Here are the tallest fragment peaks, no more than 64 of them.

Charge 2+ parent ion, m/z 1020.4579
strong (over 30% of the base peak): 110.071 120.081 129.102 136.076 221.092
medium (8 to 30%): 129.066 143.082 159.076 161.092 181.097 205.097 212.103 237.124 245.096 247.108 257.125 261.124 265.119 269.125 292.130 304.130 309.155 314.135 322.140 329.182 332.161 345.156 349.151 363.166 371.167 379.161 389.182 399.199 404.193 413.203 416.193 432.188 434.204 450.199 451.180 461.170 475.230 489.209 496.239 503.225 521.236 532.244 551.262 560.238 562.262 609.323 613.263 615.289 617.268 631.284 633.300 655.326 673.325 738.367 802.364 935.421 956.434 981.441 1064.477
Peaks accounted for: 161.092 y2+ | 159.076 b2+ | 363.166 b4+ | 434.204 b5+ | 562.262 b6+ | 633.300 b7+ | 981.441 b10+ | 143.082 y2-H2O+ | 345.156 b4-H2O+ | 416.193 b5-H2O+ | 615.289 b7-H2O+ | 1064.477 b11-H2O+ | 257.125 int(GAQ) | 292.130 int(YGA) | 304.130 int(TYG-H2O) | 322.140 int(TYG) | 349.151 int(GQY) | 379.161 int(GTYG) | 404.193 int(FGAQ) | 450.199 int(GQYT) | 120.081 imm(F) | 136.076 imm(Y)
Likeliest peptide: SAFGAQAGQYTYGQGTYGAAA
Conf.: strong, 90%
Modifications: none
Molecular formula: C90H126N24O31
Precursor mass error: -0.4 ppm
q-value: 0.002
Taxon: Homo sapiens

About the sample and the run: In terms of species, the sample is from Homo sapiens. Sample details: material: lung tumor tissue; clinical group: non-small cell lung carcinoma; extract: MHC class I immunoprecipitation (W6/32), eluted peptides. The peptides were analyzed without enzymatic digestion. Mass spectrometer: orbitrap.